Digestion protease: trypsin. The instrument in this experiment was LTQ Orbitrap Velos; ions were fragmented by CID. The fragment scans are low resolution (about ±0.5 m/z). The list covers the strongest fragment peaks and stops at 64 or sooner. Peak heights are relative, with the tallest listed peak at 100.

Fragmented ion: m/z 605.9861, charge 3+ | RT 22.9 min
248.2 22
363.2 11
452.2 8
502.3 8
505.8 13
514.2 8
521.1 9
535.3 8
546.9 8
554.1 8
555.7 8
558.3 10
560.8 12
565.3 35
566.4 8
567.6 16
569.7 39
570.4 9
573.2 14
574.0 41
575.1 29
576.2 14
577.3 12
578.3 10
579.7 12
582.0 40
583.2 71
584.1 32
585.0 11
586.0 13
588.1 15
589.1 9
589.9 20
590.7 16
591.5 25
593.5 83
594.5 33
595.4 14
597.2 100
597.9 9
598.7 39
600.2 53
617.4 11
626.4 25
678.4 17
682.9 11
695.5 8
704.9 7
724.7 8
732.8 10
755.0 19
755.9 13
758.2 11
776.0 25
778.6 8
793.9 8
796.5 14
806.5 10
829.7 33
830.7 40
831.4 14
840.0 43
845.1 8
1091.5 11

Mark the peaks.
y3 +NYR = 452.2; y4 +I = 565.3; y5 +I = 678.4; y6 +Q = 806.5; y8 +GC[Nethylmaleimide] = 1091.5; y9^2 +A = 582.0; b5^2 = 363.2; b7^2 +GC[Nethylmaleimide] = 505.8; b8^2 +Q = 569.7; b10^2 +II = 682.9; b8-18^2 = 560.8; b9-18^2 = 617.4; b9^2 or a4 = 626.4; parent-18^3 = 600.2; y4+i = 566.4

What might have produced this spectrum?
[TMT6plex]-HSSLAGC[Nethylmaleimide]QIINYR (prob. 0.99)

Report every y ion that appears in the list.
y3, y4, y5, y6, y8 and y9.

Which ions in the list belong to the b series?
b5, b7, b8 and b10.